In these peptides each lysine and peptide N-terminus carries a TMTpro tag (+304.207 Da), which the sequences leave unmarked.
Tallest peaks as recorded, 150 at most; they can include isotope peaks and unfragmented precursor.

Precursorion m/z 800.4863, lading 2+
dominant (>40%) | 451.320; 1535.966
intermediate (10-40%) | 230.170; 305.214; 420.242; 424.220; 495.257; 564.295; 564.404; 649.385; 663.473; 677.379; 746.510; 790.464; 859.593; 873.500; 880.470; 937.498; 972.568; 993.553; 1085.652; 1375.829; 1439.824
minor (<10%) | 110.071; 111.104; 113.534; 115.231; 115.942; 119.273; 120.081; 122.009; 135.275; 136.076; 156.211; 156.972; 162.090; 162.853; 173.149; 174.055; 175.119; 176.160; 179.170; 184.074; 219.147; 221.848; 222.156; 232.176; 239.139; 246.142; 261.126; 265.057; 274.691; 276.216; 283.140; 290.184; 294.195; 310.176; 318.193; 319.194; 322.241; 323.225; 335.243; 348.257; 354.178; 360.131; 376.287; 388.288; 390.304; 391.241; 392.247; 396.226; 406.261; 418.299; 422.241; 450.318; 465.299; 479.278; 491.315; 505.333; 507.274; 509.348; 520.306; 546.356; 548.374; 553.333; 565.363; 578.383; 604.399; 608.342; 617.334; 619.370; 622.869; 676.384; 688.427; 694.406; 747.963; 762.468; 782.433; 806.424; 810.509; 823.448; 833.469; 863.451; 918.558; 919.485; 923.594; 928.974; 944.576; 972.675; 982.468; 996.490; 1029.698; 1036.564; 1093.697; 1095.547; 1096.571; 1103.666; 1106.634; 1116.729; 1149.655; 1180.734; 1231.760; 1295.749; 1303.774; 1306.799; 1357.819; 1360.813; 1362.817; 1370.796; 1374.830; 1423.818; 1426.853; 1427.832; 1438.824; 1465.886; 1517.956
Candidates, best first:
1. DSGILM(ox)VLK: high
Mods: oxidation on M6
Elemental formula: C59[13C]14H128N12[15N]4O20S
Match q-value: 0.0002
Protein: COX assembly mitochondrial protein homolog (Cmc1, Q9CPZ8)
Position in protein: 44-52
Measured neutral mass: 1598.958 Da
Order not fixed by the main ion series: none
Fragment assignments: 305.214 intact tag, 392.247 a1, 420.242 b1, 451.320 y1, 479.278 a2, 507.274 b2, 564.295 b3, 564.404 y2, 649.385 a4, 663.473 y3, 677.379 b4, 746.510 y4-CH4SO, 762.468 a5, 790.464 b5, 810.509 y4, 859.593 y5-CH4SO, 873.500 b6-CH4SO, 919.485 b6-H2O, 923.594 y5, 937.498 b6, 972.568 b7-CH4SO, 972.675 y6-CH4SO, 1029.698 y7-CH4SO, 1036.564 b7, 1085.652 b8-CH4SO, 1093.697 y7, 1116.729 y8-CH4SO, 1149.655 b8, 1180.734 y8

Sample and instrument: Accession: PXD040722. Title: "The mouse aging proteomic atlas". Organism: Mus musculus. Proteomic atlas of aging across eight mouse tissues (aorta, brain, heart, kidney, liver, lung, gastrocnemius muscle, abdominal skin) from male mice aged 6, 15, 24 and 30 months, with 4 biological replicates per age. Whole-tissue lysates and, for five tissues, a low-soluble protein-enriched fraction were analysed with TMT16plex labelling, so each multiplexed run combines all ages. Experimental condition: strain: C57BL/6J; genotype: wild type; mixed in run: ages 6, 15, 24 and 30 months. The digesting enzyme was trypsin. The measurements were made on Orbitrap Fusion Lumos.